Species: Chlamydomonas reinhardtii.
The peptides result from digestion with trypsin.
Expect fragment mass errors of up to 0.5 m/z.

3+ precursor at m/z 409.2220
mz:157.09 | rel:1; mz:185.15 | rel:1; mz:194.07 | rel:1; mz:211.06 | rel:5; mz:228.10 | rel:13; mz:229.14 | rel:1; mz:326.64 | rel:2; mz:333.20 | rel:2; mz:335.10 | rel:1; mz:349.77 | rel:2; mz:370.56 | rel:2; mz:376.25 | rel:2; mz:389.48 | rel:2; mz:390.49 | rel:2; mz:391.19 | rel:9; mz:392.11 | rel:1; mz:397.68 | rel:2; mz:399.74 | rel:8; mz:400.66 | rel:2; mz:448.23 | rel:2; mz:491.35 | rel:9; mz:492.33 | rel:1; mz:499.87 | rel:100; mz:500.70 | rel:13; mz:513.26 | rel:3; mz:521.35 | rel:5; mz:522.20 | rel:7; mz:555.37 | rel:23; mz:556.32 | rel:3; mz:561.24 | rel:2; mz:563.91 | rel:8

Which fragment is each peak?
b2-NH3 at 211.06, b2 at 228.10, b6(2+) at 333.20, y6(2+) at 349.77, y9(2+) at 499.87, y10(2+) at 563.91

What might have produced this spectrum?
* VQWGGHILGMK (confidence 0.99)

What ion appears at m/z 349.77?
Ion y6(2+) is the peak at m/z 349.77: the last 6 residues (HILGMK), charge 2+.

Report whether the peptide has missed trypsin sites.
There are none.

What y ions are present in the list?
y6, y9 and y10.